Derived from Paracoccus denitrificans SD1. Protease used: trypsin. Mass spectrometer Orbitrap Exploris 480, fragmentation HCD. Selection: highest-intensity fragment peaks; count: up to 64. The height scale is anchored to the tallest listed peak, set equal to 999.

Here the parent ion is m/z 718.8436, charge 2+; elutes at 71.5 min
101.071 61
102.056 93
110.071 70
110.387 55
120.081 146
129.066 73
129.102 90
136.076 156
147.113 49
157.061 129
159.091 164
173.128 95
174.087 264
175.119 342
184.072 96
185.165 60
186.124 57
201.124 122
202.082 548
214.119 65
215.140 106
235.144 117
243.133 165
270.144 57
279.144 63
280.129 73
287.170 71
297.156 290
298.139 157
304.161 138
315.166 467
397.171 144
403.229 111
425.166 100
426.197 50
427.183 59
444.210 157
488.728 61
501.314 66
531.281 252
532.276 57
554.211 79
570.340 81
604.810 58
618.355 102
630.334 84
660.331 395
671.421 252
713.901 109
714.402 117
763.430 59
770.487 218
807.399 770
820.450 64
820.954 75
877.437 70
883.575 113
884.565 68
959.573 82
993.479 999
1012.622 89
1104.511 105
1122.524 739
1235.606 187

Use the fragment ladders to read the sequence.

The precursor m/z of 718.8436 at charge 2+ translates to a neutral mass of 1435.673 Da.

y series read C-terminus first; origin at water plus a proton (19.018):
y1 175.119: +156.101 = R
y2 304.161: +129.042 = E
y3 403.229: +99.068 = V
y5 660.331: +257.102 = a gap that may be A + W, or E + Q (this step gives no order)
y6 807.399: +147.068 = F
y7 993.479: +186.080 = W
y8 1122.524: +129.045 = E
y9 1235.606: +113.082 = L/I
Subtract the last y ion from the whole peptide (MH+): 201.07 = a gap that may be N + S (this step gives no order)

In the b series, reading runs from the N-terminus and begins at a proton (1.007):
b2 202.082: +201.075 = a gap that may be N + S (this step gives no order)
b3 315.166: +113.084 = L/I
b4 444.210: +129.044 = E

Result: [201.075]LEWF[257.102]VER, incomplete where a mass is shown. I and L are not distinguished.

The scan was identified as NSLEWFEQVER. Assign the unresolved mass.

- NS: calculated 201.075, observed 201.075
- EQ: calculated 257.101, observed 257.102
Total: 1435.673 Da calculated, 1435.673 Da from the precursor.

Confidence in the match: 0.99
Assignments: 101.071 immonium Q, 102.056 immonium E, 120.081 immonium F, 159.091 immonium W, 173.128 int SL-CO, 174.087 a2, 175.119 y1, 184.072 b2-H2O, 201.124 int SL, 202.082 b2, 215.140 int LE-CO, 243.133 int LE, 287.170 a3, 297.156 b3-H2O, 298.139 b3-NH3, 304.161 y2, 315.166 b3, 403.229 y3, 426.197 b4-H2O, 427.183 b4-NH3, 444.210 b4, 488.728 y7-NH3^2, 660.331 y5, 807.399 y6, 993.479 y7, 1104.511 y8-H2O, 1122.524 y8, 1235.606 y9